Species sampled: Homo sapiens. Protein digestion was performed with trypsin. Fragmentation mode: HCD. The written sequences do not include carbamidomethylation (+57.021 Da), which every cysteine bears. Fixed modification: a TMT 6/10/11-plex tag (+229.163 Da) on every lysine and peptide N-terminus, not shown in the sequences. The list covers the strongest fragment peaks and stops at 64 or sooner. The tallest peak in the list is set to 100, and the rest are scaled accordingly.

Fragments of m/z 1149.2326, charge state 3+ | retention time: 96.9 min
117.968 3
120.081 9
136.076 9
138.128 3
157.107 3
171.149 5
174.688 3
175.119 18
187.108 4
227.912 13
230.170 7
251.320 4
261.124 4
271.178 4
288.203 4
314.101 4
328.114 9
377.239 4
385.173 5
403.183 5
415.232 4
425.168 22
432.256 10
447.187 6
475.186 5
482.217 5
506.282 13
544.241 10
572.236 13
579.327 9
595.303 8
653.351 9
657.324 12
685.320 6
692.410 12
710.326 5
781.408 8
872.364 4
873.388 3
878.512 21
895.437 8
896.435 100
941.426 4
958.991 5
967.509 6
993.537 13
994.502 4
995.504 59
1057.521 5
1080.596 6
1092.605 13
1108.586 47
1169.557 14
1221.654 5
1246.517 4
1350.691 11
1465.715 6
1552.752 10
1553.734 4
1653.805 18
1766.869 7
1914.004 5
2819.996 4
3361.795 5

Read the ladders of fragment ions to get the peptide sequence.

Precursor: m/z 1149.2326; charge: 3+; neutral mass: 3444.676 Da.

With water plus a proton (19.018) as the starting point, the y ladder from the C-terminus reads:
y1 175.119: +156.101 = R
y2 288.203: +113.084 = L/I
y4 432.256: +144.053 = a gap consistent with G + S
y5 579.327: +147.071 = F
y6 692.410: +113.083 = L/I
y8 878.512: +186.102 = a gap consistent with S + V
y9 993.537: +115.025 = D
y10 1092.605: +99.068 = V
y11 1221.654: +129.049 = E
y12 1350.691: +129.037 = E
y13 1465.715: +115.024 = D
y14 1552.752: +87.037 = S
y15 1653.805: +101.053 = T
The last y ion falls 1791.88 short of MH+, which corresponds to a gap of unknown composition

b series from the N-terminal end, starting value H+ (1.007):
b1 377.239: +376.232 = F with the terminal +229.16
b2 506.282: +129.043 = E
b3 653.351: +147.069 = F
b4 781.408: +128.057 = Q
b5 896.435: +115.027 = D
b6 995.504: +99.069 = V
b7 1108.586: +113.082 = L/I

Given the precursor mass, the b ion at 1108.586 and the y ion at 1653.805 break bonds that are 684.30 apart: a gap of unknown composition

Partial sequence: FEFQDVL[684.30]TSDEEVD[186.102]LF[144.053]LR. L stands for leucine or isoleucine, which have the same mass.

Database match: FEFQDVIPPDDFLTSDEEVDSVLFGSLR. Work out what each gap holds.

PPDDFL weighs 684.312, for the gap of 684.30.
SV weighs 186.100, for the gap of 186.102.
GS weighs 144.053, for the gap of 144.053.
Its calculated mass is 3444.682 Da, and the precursor gives 3444.676.

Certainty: 99%
Explained peaks: y1 (175.12); y2 (288.20); y4 (432.26); y5 (579.33); y6 (692.41); y8 (878.51); y9 (993.54); y10 (1092.61); y11 (1221.65); y12 (1350.69); y13 (1465.72); y14 (1552.75); y15 (1653.81); y16 (1766.87); y21^2 (1169.56); b1 (377.24); b2 (506.28); b3 (653.35); b4 (781.41); b5 (896.44); b6 (995.50); b7 (1108.59); y2-NH3 (271.18); y4-NH3 (415.23); a6 (967.51); a7 (1080.60); internal-SV (187.11); internal-PDD (328.11); internal-PPDD (425.17); internal-PDDF (475.19); internal-PPDDF (572.24); internal-PPDDFL (685.32); immonium F (120.08); tag ion (230.17)